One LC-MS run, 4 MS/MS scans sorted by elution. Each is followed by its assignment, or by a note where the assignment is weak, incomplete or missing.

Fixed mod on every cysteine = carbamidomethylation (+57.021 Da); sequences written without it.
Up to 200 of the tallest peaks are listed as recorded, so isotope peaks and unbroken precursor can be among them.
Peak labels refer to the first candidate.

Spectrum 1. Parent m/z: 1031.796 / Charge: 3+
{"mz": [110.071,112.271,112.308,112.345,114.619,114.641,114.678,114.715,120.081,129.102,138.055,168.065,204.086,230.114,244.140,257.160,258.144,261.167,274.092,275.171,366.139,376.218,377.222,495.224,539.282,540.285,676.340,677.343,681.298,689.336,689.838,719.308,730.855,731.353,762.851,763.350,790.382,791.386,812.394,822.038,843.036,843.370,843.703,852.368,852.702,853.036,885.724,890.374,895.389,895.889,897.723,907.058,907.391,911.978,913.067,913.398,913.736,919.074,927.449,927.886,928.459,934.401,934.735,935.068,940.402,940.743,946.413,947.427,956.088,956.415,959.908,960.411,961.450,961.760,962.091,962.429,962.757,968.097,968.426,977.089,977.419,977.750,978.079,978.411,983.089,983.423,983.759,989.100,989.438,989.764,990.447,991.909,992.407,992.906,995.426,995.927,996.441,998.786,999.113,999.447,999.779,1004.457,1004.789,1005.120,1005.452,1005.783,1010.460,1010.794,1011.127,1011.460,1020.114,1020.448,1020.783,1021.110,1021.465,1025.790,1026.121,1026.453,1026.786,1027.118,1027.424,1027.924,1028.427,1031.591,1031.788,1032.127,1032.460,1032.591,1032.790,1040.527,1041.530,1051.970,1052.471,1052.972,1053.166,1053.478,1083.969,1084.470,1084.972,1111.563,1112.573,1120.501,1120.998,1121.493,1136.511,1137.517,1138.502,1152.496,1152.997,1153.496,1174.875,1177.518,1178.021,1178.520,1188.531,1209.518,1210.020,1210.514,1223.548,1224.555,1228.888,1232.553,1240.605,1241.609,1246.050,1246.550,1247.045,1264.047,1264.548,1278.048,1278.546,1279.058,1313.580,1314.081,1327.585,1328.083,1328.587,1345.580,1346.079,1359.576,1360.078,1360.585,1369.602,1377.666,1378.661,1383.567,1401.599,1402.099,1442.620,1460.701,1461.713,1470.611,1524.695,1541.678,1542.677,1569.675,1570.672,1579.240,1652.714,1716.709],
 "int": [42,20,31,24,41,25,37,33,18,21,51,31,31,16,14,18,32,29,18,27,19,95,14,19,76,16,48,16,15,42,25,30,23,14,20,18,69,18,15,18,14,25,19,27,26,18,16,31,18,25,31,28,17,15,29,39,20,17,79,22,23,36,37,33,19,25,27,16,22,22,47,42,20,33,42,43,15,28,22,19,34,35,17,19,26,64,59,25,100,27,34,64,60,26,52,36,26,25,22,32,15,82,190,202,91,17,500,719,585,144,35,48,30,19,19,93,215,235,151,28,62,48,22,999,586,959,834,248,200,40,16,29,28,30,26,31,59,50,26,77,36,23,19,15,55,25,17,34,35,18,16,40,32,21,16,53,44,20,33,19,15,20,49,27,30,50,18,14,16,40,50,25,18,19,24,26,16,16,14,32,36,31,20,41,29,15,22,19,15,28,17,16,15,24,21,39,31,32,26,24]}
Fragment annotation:
  110.071 immonium H
  120.081 immonium F
  129.102 y1-H2O
  230.114 TQ internal
  244.140 b2
  257.160 y2-H2O
  258.144 y2-NH3
  275.171 y2
  376.218 y3
  377.222 y3 isotope
  495.224 b8++
  539.282 y4
  540.285 y4 isotope
  676.340 y5
  677.343 y5 isotope
  689.336 y11++
  689.838 y11++ isotope
  719.308 b5
  730.855 y12-CH4SO++
  731.353 y12-CH4SO++ isotope
  762.851 y12++
  763.350 y12++ isotope
  790.382 y6
  791.386 y6 isotope
  812.394 y13++
  890.374 b7
  927.449 y7
  928.459 y7 isotope
  961.450 a8
  989.438 b8
  990.447 b8 isotope
  991.909 b16++
  992.407 b16++ isotope
  992.906 b16++ 2nd isotope
  1010.460 precursor-CH4SO+++
  1010.794 precursor-CH4SO+++ isotope
  1011.127 precursor-CH4SO+++ 2nd isotope
  1011.460 precursor-CH4SO+++ 3rd isotope
  1025.790 precursor-H2O+++
  1026.121 precursor-NH3+++
  1026.453 precursor-NH3+++ isotope
  1026.786 precursor-NH3+++ 2nd isotope
  1027.118 precursor-NH3+++ 3rd isotope
  1027.424 b17++
  1027.924 b17++ isotope
  1028.427 b17++ 2nd isotope
  1031.788 precursor+++
  1032.127 precursor+++ isotope
  1032.460 precursor+++ 2nd isotope
  1032.790 precursor+++ 3rd isotope
  1040.527 y8
  1041.530 y8 isotope
  1083.969 b18++
  1084.470 b18++ isotope
  1084.972 b18++ 2nd isotope
  1111.563 y9
  1112.573 y9 isotope
  1136.511 b9
  1137.517 b9 isotope
  1152.496 b19++
  1152.997 b19++ isotope
  1153.496 b19++ 2nd isotope
  1209.518 b20++
  1210.020 b20++ isotope
  1210.514 b20++ 2nd isotope
  1223.548 b10
  1224.555 b10 isotope
  1240.605 y10
  1241.609 y10 isotope
  1278.048 b21++
  1278.546 b21++ isotope
  1279.058 b21++ 2nd isotope
  1359.576 b22++
  1360.078 b22++ isotope
  1360.585 b22++ 2nd isotope
  1377.666 y11
  1378.661 y11 isotope
  1383.567 b11
  1401.599 b23-NH3++
  1402.099 b23-NH3++ isotope
  1460.701 y12-CH4SO
  1461.713 y12-CH4SO isotope
  1470.611 b12
  1524.695 y12
  1541.678 a13
  1542.677 a13 isotope
  1569.675 b13
  1570.672 b13 isotope
  1652.714 b14-CH4SO
  1716.709 b14
Putative peptide: SRW[+31.9898]QEGNVFSCSVM[+15.9949]HEALHNHYTQK - 0.85
Modified residues: dioxidation on W3 and oxidation on M14
Matched intensity: 63%
Cleavages seen: 19 of 24
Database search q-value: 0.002
Order not fixed by the main ion series: S1-R2, W3-E5, G6-N7, Q24-K25

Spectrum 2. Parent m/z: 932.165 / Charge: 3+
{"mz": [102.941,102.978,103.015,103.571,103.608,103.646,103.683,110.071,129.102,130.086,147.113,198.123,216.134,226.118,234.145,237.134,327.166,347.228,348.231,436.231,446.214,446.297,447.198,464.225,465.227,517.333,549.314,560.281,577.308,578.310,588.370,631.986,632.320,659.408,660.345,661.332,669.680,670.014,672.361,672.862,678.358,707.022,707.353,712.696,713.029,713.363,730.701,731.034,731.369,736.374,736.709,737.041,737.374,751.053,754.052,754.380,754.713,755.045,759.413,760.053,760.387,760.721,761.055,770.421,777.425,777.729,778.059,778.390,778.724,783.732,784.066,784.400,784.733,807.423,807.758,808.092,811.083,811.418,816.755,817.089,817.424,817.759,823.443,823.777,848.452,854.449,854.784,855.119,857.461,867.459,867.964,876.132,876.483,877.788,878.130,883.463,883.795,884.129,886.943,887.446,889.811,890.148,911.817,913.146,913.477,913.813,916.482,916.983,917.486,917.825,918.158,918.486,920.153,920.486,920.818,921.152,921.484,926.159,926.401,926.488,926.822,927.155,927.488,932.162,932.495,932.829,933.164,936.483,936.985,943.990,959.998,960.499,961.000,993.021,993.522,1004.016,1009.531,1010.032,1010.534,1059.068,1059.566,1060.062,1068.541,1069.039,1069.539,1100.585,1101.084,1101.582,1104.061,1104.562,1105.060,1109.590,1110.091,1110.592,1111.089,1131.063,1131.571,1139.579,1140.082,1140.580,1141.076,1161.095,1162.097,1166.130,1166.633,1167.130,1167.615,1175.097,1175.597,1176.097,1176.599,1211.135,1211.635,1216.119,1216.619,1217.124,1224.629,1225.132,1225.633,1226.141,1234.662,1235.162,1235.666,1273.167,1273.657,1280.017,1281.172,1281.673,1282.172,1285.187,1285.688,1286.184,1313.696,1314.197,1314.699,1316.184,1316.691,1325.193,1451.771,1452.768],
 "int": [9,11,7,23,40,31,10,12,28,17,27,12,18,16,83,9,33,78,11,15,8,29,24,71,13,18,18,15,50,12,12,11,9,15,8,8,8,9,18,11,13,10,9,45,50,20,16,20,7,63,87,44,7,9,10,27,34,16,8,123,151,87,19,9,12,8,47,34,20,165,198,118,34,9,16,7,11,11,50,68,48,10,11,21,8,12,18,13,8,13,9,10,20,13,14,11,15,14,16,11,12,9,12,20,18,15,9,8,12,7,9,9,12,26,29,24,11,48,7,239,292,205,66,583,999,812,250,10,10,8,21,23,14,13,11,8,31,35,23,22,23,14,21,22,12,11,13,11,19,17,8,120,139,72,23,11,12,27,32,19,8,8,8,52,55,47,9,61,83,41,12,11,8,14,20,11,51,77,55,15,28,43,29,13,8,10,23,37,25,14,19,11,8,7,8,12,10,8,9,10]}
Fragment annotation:
  110.071 immonium H
  129.102 y1-H2O
  130.086 y1-NH3
  147.113 y1
  216.134 y2-H2O
  234.145 y2
  347.228 y3
  348.231 y3 isotope
  588.370 y5
  659.408 y6
  926.159 precursor-H2O+++
  926.488 precursor-NH3+++
  926.822 precursor-NH3+++ isotope
  927.155 precursor-NH3+++ 2nd isotope
  927.488 precursor-NH3+++ 3rd isotope
  932.162 precursor+++
  932.495 precursor+++ isotope
  932.829 precursor+++ 2nd isotope
  933.164 precursor+++ 3rd isotope
  1004.016 b17++
  1068.541 b18++
  1069.039 b18++ isotope
  1069.539 b18++ 2nd isotope
  1104.061 b19++
  1104.562 b19++ isotope
  1105.060 b19++ 2nd isotope
  1216.119 b21-NH3++
  1216.619 b21-NH3++ isotope
  1217.124 b21-NH3++ 2nd isotope
  1224.629 b21++
  1225.132 b21++ isotope
  1225.633 b21++ 2nd isotope
  1226.141 b21++ 3rd isotope
  1281.172 b22++
  1281.673 b22++ isotope
  1282.172 b22++ 2nd isotope
  1316.184 b23-NH3++
  1316.691 b23-NH3++ isotope
  1325.193 y23-NH3++
Putative peptide: KAQRYLLHGLECVVAMHQ[+0.9840]AQLISK - 0.25; or KAQ[+0.9840]RYLLHGLECVVAMHQAQLISK - 0.05
The fragments leave the site open.

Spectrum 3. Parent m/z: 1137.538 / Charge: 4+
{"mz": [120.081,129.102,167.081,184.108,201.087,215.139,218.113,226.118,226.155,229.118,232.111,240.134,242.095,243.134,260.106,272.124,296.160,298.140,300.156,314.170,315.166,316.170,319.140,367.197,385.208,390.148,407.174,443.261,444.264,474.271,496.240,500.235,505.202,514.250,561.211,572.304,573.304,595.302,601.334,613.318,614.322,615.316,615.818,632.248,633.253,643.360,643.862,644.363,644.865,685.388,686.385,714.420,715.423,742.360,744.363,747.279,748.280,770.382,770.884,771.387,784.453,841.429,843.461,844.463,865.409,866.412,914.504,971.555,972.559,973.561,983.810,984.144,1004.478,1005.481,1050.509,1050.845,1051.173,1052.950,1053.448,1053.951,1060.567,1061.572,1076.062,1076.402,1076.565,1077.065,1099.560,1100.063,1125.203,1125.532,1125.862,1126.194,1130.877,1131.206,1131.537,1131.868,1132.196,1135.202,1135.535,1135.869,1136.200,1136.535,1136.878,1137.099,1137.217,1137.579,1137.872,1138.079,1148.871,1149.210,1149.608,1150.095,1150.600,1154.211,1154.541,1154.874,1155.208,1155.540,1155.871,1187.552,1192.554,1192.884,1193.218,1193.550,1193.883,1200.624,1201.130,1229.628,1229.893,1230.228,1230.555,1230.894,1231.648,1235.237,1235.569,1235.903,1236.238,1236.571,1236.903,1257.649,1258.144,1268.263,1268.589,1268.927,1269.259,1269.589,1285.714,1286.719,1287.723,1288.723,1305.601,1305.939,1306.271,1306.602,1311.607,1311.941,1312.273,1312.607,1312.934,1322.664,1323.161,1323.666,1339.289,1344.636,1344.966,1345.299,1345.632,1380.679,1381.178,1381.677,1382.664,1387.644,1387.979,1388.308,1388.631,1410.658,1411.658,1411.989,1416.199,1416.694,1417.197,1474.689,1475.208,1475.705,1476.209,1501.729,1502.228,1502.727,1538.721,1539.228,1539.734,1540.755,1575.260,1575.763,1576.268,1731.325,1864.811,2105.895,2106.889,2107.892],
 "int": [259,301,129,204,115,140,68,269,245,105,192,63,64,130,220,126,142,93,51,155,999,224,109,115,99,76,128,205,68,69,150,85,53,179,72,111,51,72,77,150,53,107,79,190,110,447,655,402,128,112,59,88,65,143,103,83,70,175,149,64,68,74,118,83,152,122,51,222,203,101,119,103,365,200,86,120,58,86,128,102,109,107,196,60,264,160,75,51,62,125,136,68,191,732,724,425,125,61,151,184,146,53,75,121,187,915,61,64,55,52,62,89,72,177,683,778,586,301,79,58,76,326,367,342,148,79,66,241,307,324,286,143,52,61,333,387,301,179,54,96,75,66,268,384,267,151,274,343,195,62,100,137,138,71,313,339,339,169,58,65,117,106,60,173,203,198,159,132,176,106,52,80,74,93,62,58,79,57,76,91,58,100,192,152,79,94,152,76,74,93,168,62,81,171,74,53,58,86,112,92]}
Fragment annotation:
  120.081 immonium F
  215.139 a2
  243.134 b2
  272.124 AAE internal
  296.160 b3-H2O
  300.156 AEV internal
  314.170 b3
  367.197 b4-H2O
  385.208 b4
  496.240 b5-H2O
  514.250 b5
  595.302 b6-H2O
  613.318 b6
  614.322 b6 isotope
  615.316 y11++
  615.818 y11++ isotope
  742.360 b7
  744.363 y7
  770.382 y13++
  770.884 y13++ isotope
  771.387 y13++ 2nd isotope
  841.429 b8
  1004.478 y9
  1005.481 y9 isotope
  1135.202 y29+++
  1135.535 y29+++ isotope
  1135.869 y29+++ 2nd isotope
  1136.200 y29+++ 3rd isotope
  1154.211 y30+++
  1154.541 y30+++ isotope
  1154.874 y30+++ 2nd isotope
  1155.208 y30+++ 3rd isotope
  1192.554 y31+++
  1192.884 y31+++ isotope
  1193.218 y31+++ 2nd isotope
  1193.550 y31+++ 3rd isotope
  1229.628 y11
  1235.237 y32+++
  1235.569 y32+++ isotope
  1235.903 y32+++ 2nd isotope
  1236.238 y32+++ 3rd isotope
  1268.263 y33+++
  1268.589 y33+++ isotope
  1268.927 y33+++ 2nd isotope
  1269.259 y33+++ 3rd isotope
Putative peptide: ELAAEVEVQDGPNEDGEMFMRPGKLFDYFPKPYPNSEAAR as its M+3 isotope - 0.85
Modified residues: none
Matched intensity: 29%
Cleavages seen: 14 of 39
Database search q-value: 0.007
Order not fixed by the main ion series: E1-L2, P12-D27, Y28-F29, P30-K31, P32-Y33, P34-R40

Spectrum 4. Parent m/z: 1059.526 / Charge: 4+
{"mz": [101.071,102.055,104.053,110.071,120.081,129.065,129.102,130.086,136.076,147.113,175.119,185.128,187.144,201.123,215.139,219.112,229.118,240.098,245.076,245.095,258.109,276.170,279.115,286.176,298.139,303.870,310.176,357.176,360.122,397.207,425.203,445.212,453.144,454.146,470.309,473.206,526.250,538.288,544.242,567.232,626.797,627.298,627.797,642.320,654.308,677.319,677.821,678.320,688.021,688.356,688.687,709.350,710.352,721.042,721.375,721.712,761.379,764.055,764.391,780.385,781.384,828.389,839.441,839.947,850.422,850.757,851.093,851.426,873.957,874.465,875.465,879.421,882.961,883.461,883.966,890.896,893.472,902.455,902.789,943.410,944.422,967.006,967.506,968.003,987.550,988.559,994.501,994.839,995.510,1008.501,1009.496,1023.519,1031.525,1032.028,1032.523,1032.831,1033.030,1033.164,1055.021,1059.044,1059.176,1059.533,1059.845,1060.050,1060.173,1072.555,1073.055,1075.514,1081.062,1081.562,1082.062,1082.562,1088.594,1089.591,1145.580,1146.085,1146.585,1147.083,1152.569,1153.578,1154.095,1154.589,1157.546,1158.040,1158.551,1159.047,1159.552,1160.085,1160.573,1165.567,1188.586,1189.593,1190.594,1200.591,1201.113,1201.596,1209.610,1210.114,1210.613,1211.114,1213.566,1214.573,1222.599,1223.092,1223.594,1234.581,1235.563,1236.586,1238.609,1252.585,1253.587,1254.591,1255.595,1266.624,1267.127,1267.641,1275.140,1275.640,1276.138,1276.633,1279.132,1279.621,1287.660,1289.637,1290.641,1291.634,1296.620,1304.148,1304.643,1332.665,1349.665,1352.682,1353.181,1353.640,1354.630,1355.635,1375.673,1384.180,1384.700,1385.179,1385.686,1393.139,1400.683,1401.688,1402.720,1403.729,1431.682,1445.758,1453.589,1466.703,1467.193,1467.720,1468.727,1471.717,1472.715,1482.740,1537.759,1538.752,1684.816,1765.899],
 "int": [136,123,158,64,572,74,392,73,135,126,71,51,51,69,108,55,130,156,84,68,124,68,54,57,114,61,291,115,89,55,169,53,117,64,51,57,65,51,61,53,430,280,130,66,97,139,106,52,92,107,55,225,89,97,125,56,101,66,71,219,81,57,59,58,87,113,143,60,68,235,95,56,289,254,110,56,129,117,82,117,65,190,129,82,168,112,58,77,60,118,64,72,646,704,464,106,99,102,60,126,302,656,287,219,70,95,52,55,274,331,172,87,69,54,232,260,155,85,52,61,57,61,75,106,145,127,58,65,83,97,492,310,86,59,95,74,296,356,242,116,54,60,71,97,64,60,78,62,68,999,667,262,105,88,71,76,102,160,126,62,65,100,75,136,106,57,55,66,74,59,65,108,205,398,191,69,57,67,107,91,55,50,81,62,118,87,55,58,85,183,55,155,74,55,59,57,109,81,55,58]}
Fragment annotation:
  101.071 immonium Q
  102.055 immonium E
  104.053 immonium M
  120.081 immonium F
  129.065 AG internal
  129.102 y1-H2O
  130.086 y1-NH3
  136.076 immonium Y
  147.113 y1
  185.128 AL internal
  187.144 LT-CO internal
  201.123 EV-CO internal
  215.139 LT internal
  219.112 FA internal
  229.118 EV internal
  240.098 EQ-H2O internal
  245.076 b2
  245.095 PM[+15.9949] internal
  258.109 EQ internal
  276.170 FK internal
  279.115 MF internal
  286.176 ALT internal
  298.139 PAE internal
  310.176 y2
  357.176 VEQ internal
  360.122 PM[+15.9949]D internal
  397.207 PAEV internal
  425.203 y3
  473.206 PM[+15.9949]DL internal
  526.250 PAEVE internal
  538.288 y4
  544.242 PM[+15.9949]DLA internal
  626.797 y11++
  627.298 y11++ isotope
  627.797 y11++ 2nd isotope
  654.308 PAEVEQ internal
  677.319 y12++
  677.821 y12++ isotope
  678.320 y12++ 2nd isotope
  688.021 b18+++
  688.356 b18+++ isotope
  688.687 b18+++ 2nd isotope
  709.350 y6
  710.352 y6 isotope
  721.042 b19+++
  721.375 b19+++ isotope
  721.712 b19+++ 2nd isotope
  761.379 b6
  764.055 b20+++
  764.391 b20+++ isotope
  780.385 y7
  781.384 y7 isotope
  839.441 b14++
  839.947 b14++ isotope
  850.422 b22+++
  850.757 b22+++ isotope
  851.093 b22+++ 2nd isotope
  851.426 b22+++ 3rd isotope
  873.957 b15-H2O++
  874.465 b7
  875.465 b7 isotope
  882.961 b15++
  883.461 b15++ isotope
  883.966 b15++ 2nd isotope
  893.472 y8
  967.006 b17++
  967.506 b17++ isotope
  968.003 b17++ 2nd isotope
  987.550 b8
  988.559 b8 isotope
  994.501 b26+++
  994.839 b26+++ isotope
  1008.501 y9
  1009.496 y9 isotope
  1031.525 b18++
  1032.028 b18++ isotope
  1032.523 b18++ 2nd isotope
  1033.030 b18++ 3rd isotope
  1072.555 b19-NH3++
  1073.055 b19-NH3++ isotope
  1081.062 b19++
  1081.562 b19++ isotope
  1082.062 b19++ 2nd isotope
  1082.562 b19++ 3rd isotope
  1088.594 b9
  1089.591 b9 isotope
  1145.580 b20++
  1146.085 b20++ isotope
  1146.585 b20++ 2nd isotope
  1147.083 b20++ 3rd isotope
  1188.586 y11-CH4SO
  1189.593 y11-CH4SO isotope
  1190.594 y11-CH4SO 2nd isotope
  1209.610 b21++
  1210.114 b21++ isotope
  1210.613 b21++ 2nd isotope
  1211.114 b21++ 3rd isotope
  1234.581 y11-H2O
  1235.563 y11-NH3
  1238.609 y33+++
  1252.585 y11
  1253.587 y11 isotope
  1254.591 y11 2nd isotope
  1255.595 y11 3rd isotope
  1266.624 b22-NH3++
  1267.127 b22-NH3++ isotope
  1275.140 b22++
  1275.640 b22++ isotope
  1276.138 b22++ 2nd isotope
  1276.633 b22++ 3rd isotope
  1289.637 y12-CH4SO
  1290.641 y12-CH4SO isotope
  1291.634 y12-CH4SO 2nd isotope
  1353.640 y12
  1375.673 b24-NH3++
  1384.180 b24++
  1384.700 b12-H2O
  1402.720 b12
  1403.729 b12 isotope
  1482.740 b26-NH3++
  1537.759 y14
  1538.752 y14 isotope
  1684.816 y15
Putative peptide: DEFKQLLLTQADKFSPAEVEQMFALTPM[+15.9949]DLAGNIDYK as its M+2 isotope - 0.90; or DEFKQLLLTQADKFSPAEVEQMFALTP[+15.9949]MDLAGNIDYK as its M+2 isotope - 0.10
The fragments leave the site open.
Modified residues: oxidation on M28
Matched intensity: 73%
Cleavages seen: 27 of 36
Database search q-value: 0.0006
Order not fixed by the main ion series: D1-E2, F3-K4, Q5-L6, Q10-D12, K13-F14, P16-A17, P27-M28, G32-N33

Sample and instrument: The origin of the sample is Homo sapiens. Experimental condition: material: right atrium biopsy; clinical group: mitral valve regurgitation; fraction: 5. The proteins were cleaved with trypsin. These are HCD spectra acquired on Q Exactive.